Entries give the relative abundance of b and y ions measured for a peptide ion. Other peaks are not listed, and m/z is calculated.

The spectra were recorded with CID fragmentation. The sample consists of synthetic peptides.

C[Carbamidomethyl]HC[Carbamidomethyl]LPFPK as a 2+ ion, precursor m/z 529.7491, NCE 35
244.166(47) = y2; 286.109(1) = b4²⁺; 298.097(45) = b2; 301.189(2) = y5²⁺; 334.636(3) = b5²⁺; 381.204(1) = y6²⁺;
391.234(8) = y3; 408.170(4) = b6²⁺; 449.734(36) = y7²⁺; 456.696(13) = b7²⁺; 458.127(20) = b3; 488.287(44) = y4;
571.212(26) = b4; 601.371(26) = y5; 668.264(6) = b5; 761.401(100) = y6; 815.333(56) = b6; 898.460(2) = y7;
912.385(18) = b7

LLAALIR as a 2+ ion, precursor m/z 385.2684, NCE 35
175.119(1) = y1; 227.175(41) = b2; 288.203(4) = y2; 298.213(6) = b3; 369.250(4) = b4; 401.287(6) = y3;
472.324(10) = y4; 482.334(3) = b5; 543.361(100) = y5; 595.418(1) = b6; 656.445(3) = y6

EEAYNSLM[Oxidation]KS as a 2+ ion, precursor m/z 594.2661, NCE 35
234.145(31) = y2; 259.092(16) = b2; 330.130(6) = b3; 348.173(6) = y6²⁺; 381.180(41) = y3; 429.705(31) = y7²⁺;
465.223(56) = y8²⁺; 493.193(9) = b4; 494.264(66) = y4; 529.745(6) = y9²⁺; 541.745(22) = b9²⁺; 581.296(78) = y5;
607.236(6) = b5; 695.339(100) = y6; 807.352(3) = b7; 858.403(41) = y7; 929.440(34) = y8; 954.387(19) = b8

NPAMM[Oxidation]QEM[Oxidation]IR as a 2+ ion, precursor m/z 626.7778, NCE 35
212.103(11) = b2; 283.140(14) = b3; 288.203(6) = y2; 414.181(12) = b4; 420.191(9) = y6²⁺; 435.238(14) = y3;
485.711(8) = y7²⁺; 521.230(22) = y8²⁺; 561.216(9) = b5; 564.281(20) = y4; 569.756(100) = y9²⁺; 689.275(7) = b6;
692.340(20) = y5; 818.317(10) = b7; 839.375(53) = y6; 965.353(6) = b8; 970.415(57) = y7; 1041.453(14) = y8;
1078.437(13) = b9

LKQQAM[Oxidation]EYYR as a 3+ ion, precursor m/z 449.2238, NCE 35
175.119(6) = y1; 242.186(21) = b2; 251.126(3) = y3²⁺; 285.174(4) = b5²⁺; 338.182(30) = y2; 358.692(10) = b6²⁺;
370.245(6) = b3; 389.165(38) = y5²⁺; 423.213(11) = b7²⁺; 424.684(29) = y6²⁺; 488.713(5) = y7²⁺; 498.303(7) = b4;
501.246(36) = y3; 504.745(4) = b8²⁺; 552.743(41) = y8²⁺; 569.341(11) = b5; 586.276(3) = b9²⁺; 616.790(100) = y9²⁺;
630.288(63) = y4; 716.376(2) = b6; 777.324(14) = y5; 845.419(2) = b7; 848.361(3) = y6

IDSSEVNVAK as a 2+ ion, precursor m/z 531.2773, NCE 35
218.150(9) = y2; 229.118(39) = b2; 316.150(8) = b3; 317.218(6) = y3; 403.182(3) = b4; 417.222(6) = y8²⁺;
431.261(19) = y4; 474.735(2) = y9²⁺; 631.293(7) = b6; 659.372(24) = y6; 745.336(2) = b7; 746.404(19) = y7;
833.436(100) = y8; 844.405(5) = b8; 915.442(4) = b9; 948.463(18) = y9

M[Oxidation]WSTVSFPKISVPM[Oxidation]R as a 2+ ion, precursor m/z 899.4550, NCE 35
419.207(29) = y3; 605.308(43) = y5; 638.858(29) = y11²⁺; 689.382(29) = y12²⁺; 708.302(14) = b6; 718.392(29) = y6;
732.898(43) = y13²⁺; 812.399(43) = b14²⁺; 825.937(43) = y14²⁺; 846.487(57) = y7; 855.371(86) = b7; 943.539(100) = y8;
1090.608(43) = y9; 1177.640(86) = y10; 1193.602(43) = b10; 1276.708(29) = y11; 1377.756(14) = y12; 1379.703(29) = b12

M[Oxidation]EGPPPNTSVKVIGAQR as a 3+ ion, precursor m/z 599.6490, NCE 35
216.122(4) = y4²⁺; 277.085(14) = b2; 334.107(10) = b3; 386.245(2) = y7²⁺; 431.236(7) = y4; 479.296(2) = y9²⁺;
528.212(1) = b5; 529.819(1) = y10²⁺; 544.320(5) = y5; 627.313(2) = b12²⁺; 635.367(7) = y12²⁺; 643.389(3) = y6;
683.894(16) = y13²⁺; 732.420(100) = y14²⁺; 739.308(1) = b7; 760.931(100) = y15²⁺; 771.484(2) = y7; 825.452(7) = y16²⁺

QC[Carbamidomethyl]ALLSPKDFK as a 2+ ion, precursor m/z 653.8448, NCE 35
289.096(7) = b2; 294.181(100) = y2; 360.134(14) = b3; 409.208(7) = y3; 473.218(7) = b4; 507.258(7) = b9²⁺;
586.302(7) = b5; 589.816(14) = y10²⁺; 634.356(29) = y5; 721.388(57) = y6; 834.472(36) = y7; 947.556(14) = y8;
1013.508(79) = b9; 1018.593(21) = y9